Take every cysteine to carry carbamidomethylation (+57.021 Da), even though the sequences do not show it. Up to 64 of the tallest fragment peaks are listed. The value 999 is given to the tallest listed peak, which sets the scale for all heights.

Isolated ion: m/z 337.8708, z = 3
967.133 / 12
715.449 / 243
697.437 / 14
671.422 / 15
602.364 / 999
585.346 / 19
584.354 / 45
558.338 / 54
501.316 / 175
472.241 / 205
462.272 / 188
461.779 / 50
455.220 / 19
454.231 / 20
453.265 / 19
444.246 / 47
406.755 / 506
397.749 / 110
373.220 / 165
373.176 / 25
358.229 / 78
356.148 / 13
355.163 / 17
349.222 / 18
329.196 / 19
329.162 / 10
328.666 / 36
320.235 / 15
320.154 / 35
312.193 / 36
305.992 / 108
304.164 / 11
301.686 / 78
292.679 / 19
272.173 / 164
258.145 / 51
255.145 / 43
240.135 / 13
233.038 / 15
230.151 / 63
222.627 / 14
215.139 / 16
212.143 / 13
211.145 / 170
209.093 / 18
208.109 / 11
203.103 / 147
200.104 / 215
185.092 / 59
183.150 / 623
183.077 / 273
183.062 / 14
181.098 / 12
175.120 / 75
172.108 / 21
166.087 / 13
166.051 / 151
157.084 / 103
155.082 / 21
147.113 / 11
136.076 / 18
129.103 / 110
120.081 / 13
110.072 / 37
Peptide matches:
  AQPITKTPR [secure]
Modified residues: none
Chemical formula: C44H78N14O13
Theoretical neutral mass: 1010.5873 Da
Mass error: +3.2 ppm
Precursor neutral mass: 1010.591 Da
Interpreted peaks: 175.12 is y1+; 272.17 is y2+; 373.22 is y3+; 501.32 is y4+; 602.36 is y5+; 301.69 is y5++; 715.45 is y6+; 358.23 is y6++; 406.76 is y7++; 200.10 is b2+; 255.15 is y2-NH3+; 584.35 is y5-H2O+; 292.68 is y5-H2O++; 697.44 is y6-H2O+; 349.22 is y6-H2O++; 397.75 is y7-H2O++; 461.78 is y8-H2O++; 462.27 is y8-NH3++; 183.08 is b2-NH3+; 172.11 is a2+; 183.15 is internal PI-CO; 211.15 is internal PI; 215.14 is internal IT; 230.15 is internal TK; 312.19 is internal PIT

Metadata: Sampled organism(s): Homo sapiens. Digestion: trypsin. How were the ions fragmented? By HCD.